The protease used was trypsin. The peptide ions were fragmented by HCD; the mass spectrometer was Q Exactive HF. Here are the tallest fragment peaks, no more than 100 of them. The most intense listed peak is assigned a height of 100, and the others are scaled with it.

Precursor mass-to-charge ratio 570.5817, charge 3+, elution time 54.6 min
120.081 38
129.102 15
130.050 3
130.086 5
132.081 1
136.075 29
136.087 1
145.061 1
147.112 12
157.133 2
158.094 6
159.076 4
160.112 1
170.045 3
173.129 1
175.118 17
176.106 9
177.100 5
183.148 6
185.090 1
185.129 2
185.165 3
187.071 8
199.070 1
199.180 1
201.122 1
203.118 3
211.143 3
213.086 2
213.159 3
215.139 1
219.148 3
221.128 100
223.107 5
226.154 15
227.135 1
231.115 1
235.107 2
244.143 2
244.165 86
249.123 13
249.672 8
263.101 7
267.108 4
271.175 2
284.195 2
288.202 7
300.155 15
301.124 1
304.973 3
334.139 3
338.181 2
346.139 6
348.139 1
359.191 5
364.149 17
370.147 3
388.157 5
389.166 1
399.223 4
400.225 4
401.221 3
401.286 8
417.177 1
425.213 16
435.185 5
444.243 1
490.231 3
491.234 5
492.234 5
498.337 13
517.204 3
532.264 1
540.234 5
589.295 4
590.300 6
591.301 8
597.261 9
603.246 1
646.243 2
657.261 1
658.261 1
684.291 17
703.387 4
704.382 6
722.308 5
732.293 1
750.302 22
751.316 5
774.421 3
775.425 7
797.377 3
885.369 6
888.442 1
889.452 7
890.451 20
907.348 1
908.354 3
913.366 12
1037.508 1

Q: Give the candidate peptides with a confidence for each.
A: DRDFSEYLSGN[Deamidated]SYR
Chance of being right: 99%

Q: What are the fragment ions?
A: [(120.08, "immonium F"), (136.08, "immonium Y"), (750.30, "b6"), (684.29, "y6"), (364.15, "FSE internal"), (175.12, "y1"), (425.21, "y3"), (913.37, "b7"), (597.26, "y5"), (158.09, "y1-NH3"), (885.37, "a7"), (346.14, "FSE-H2O internal"), (722.31, "a6"), (540.23, "y4"), (334.14, "y6-NH3^2"), (797.38, "y7"), (517.20, "b4-NH3"), (244.14, "a2"), (338.18, "y2"), (732.29, "b6-H2O"), (603.25, "b5-H2O")]